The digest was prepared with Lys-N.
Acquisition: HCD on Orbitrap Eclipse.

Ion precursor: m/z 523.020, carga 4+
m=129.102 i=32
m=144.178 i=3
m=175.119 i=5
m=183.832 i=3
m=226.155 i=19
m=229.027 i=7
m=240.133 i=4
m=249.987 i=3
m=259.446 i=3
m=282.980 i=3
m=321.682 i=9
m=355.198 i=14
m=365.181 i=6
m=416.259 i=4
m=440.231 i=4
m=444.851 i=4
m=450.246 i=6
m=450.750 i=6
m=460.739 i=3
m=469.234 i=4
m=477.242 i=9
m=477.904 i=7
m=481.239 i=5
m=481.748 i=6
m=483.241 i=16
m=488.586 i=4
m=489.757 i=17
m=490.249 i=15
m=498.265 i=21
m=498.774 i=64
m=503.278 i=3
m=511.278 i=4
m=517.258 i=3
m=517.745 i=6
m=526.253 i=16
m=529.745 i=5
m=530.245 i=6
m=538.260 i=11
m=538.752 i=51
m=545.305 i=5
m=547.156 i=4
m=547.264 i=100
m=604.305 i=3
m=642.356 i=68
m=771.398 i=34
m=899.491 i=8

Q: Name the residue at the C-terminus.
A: The residue is arginine (R).

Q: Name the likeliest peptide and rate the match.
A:
1) RRRGEEGHDPKEPEQLR | 99%

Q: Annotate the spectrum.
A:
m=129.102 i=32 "none"
m=144.178 i=3 "none"
m=175.119 i=5 "y1"
m=183.832 i=3 "none"
m=226.155 i=19 "b3-H2O++"
m=229.027 i=7 "none"
m=240.133 i=4 "none"
m=249.987 i=3 "none"
m=259.446 i=3 "none"
m=282.980 i=3 "none"
m=321.682 i=9 "y5++"
m=355.198 i=14 "int(PKE)"
m=365.181 i=6 "b9+++"
m=416.259 i=4 "y3"
m=440.231 i=4 "b11+++"
m=444.851 i=4 "none"
m=450.246 i=6 "y7++"
m=450.750 i=6 "y7++ isotope"
m=460.739 i=3 "none"
m=469.234 i=4 "none"
m=477.242 i=9 "none"
m=477.904 i=7 "none"
m=481.239 i=5 "b8-NH3++"
m=481.748 i=6 "none"
m=483.241 i=16 "b12+++"
m=488.586 i=4 "none"
m=489.757 i=17 "b8++"
m=490.249 i=15 "none"
m=498.265 i=21 "none"
m=498.774 i=64 "y8++"
m=503.278 i=3 "none"
m=511.278 i=4 "none"
m=517.258 i=3 "none"
m=517.745 i=6 "none"
m=526.253 i=16 "none"
m=529.745 i=5 "none"
m=530.245 i=6 "none"
m=538.260 i=11 "b9-H2O++"
m=538.752 i=51 "b9-NH3++"
m=545.305 i=5 "y4"
m=547.156 i=4 "none"
m=547.264 i=100 "b9++"
m=604.305 i=3 "none"
m=642.356 i=68 "y5"
m=771.398 i=34 "y6"
m=899.491 i=8 "y7"

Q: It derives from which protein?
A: Heterogeneous nuclear ribonucleoprotein A3 (HNRNPA3, P51991), residues 19 to 35.

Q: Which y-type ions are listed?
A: y1, y3, y4, y5, y6, y7 and y8.